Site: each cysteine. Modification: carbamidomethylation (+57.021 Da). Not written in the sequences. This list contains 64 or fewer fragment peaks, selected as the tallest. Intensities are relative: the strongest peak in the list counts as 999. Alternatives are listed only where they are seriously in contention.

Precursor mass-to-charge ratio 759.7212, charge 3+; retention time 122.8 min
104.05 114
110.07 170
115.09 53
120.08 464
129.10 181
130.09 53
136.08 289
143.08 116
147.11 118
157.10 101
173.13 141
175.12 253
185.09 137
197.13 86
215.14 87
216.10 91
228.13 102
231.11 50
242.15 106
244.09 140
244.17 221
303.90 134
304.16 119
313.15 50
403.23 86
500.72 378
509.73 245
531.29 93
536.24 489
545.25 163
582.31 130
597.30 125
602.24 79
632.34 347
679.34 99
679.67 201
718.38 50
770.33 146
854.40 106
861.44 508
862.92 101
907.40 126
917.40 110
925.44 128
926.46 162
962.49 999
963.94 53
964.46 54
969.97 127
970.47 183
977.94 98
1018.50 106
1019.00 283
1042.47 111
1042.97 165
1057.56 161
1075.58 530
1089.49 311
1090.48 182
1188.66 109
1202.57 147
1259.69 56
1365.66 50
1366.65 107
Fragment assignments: 120.08 imm(F) | 175.12 y1 | 197.13 internal LT-H2O | 215.14 internal LT | 216.10 a2 | 228.13 internal QV | 244.09 b2 | 304.16 y2 | 403.23 y3 | 500.72 b9-H2O(2+) | 509.73 b9(2+) | 531.29 y4 | 536.24 b10-H2O(2+) | 545.25 b10(2+) | 602.24 b5 | 632.34 y5 | 770.33 b7 | 861.44 y7 | 917.40 b8 | 962.49 y8 | 1057.56 y9-H2O | 1075.58 y9 | 1089.49 b10 | 1188.66 y10 | 1202.57 b11 | 1259.69 y11
ID: NEDKDPAFTALLTTQTQVQ(deam)R
How sure: 99%
Also possible: none
Intensity explained: 57%
Bonds covered: 14 of 19
Organism: Homo sapiens

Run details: Material from Homo sapiens was analysed. Sample conditions: material: stimulated saliva; extract: LysC and trypsin digest; method: nano-LC C18 reversed phase, Q Exactive HF, top12 DDA HCD. MS/MS fragmentation: HCD.